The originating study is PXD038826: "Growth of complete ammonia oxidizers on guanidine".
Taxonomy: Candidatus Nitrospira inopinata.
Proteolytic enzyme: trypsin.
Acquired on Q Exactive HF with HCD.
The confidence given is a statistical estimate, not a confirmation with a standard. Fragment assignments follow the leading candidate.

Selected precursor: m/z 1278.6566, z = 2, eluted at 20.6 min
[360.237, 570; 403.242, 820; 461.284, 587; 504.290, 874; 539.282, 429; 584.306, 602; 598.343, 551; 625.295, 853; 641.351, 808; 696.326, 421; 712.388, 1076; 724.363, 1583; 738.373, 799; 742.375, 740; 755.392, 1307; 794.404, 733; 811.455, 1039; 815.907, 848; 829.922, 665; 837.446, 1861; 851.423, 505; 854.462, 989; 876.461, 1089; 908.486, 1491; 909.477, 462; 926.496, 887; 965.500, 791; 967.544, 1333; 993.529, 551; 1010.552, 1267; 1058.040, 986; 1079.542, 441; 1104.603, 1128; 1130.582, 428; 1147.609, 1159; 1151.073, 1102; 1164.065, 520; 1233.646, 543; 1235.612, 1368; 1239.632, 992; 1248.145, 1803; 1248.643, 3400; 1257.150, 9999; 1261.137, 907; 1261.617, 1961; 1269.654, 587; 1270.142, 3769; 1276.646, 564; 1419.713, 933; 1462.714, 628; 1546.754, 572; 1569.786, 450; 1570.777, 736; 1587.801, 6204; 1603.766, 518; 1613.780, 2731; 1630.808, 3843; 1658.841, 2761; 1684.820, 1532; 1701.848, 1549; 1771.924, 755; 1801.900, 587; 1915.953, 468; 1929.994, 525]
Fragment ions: 403.242 y3; 504.290 y4; 584.306 b6; 641.351 y5; 724.363 b8-H2O; 738.373 y6-NH3; 742.375 b8; 755.392 y6; 815.907 y15 2+; 837.446 b9-H2O; 851.423 y16 2+; 854.462 y7; 908.486 b10-H2O; 909.477 b10-NH3; 926.496 b10; 993.529 y9-NH3; 1010.552 y9; 1079.542 y21 2+; 1130.582 y10-NH3; 1147.609 y10; 1164.065 y23-NH3 2+; 1269.654 prec-H2O 2+; 1270.142 prec-NH3 2+; 1276.646 y11; 1462.714 y13; 1546.754 b16; 1603.766 b17; 1613.780 y15-NH3; 1630.808 y15; 1684.820 b18-H2O; 1701.848 y16; 1801.900 b19; 1915.953 b20
Interpretation: VLGEGQGTIAPAGEEHGVVNHTGK[+43.0058]R
Estimated confidence: strong, 90%
Mass error: +5.7 ppm; Explained intensity: 44%; Backbone bonds with an ion: 15 of 24; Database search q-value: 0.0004; Source protein: Cupin type-2 domain-containing protein (NITINOP_2169, A0A0S4KSX8); Residues: 70-94; Taxon: Candidatus Nitrospira; Neutral mass: 2555.299 Da